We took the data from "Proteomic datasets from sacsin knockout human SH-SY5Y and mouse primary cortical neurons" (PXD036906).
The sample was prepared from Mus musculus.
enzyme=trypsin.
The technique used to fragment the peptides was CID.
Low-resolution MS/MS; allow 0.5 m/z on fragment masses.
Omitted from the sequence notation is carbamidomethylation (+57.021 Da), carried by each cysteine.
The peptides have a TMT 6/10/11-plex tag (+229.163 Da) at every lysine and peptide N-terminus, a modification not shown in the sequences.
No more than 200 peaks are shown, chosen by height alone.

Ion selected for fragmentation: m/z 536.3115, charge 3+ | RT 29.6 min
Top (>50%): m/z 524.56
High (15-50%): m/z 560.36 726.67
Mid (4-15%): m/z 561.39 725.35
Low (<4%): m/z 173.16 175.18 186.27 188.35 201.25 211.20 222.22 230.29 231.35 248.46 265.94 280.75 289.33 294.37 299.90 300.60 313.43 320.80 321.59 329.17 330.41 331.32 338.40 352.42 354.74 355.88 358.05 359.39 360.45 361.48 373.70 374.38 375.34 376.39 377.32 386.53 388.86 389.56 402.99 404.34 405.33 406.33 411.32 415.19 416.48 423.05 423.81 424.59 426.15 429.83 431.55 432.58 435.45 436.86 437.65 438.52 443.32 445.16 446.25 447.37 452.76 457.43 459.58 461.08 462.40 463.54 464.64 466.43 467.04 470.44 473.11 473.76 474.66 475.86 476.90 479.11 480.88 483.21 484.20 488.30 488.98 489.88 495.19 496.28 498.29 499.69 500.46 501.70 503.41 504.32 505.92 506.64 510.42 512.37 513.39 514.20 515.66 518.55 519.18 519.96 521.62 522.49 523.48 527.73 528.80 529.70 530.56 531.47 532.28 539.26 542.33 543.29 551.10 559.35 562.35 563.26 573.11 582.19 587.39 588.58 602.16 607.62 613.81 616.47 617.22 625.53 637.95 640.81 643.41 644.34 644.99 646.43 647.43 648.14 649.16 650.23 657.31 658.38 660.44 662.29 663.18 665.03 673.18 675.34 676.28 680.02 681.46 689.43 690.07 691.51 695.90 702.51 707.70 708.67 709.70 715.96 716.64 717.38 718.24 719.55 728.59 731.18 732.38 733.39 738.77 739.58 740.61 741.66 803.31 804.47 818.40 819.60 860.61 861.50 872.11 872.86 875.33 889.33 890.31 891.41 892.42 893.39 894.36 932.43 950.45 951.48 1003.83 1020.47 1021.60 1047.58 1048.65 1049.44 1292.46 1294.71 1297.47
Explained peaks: y3 = 560.36, b4++ = 438.52, b6++ = 524.56, precursor-H2O+++ = 530.56, y3 iso1 = 561.39
First choice: KCGAGDPSK, probability 99%
Molecular formula: C60[13C]12H122N15[15N]3O20S
Precursor error: +0.6 ppm
Matched intensity: 67%
Bond coverage: 2 of 8
From protein: Ephrin type-A receptor 4 (Epha4, Q03137)
Species: Mus musculus
Measured neutral mass: 1605.913 Da
Stretches of unproven order: K1-A4, G5-D6, P7-K9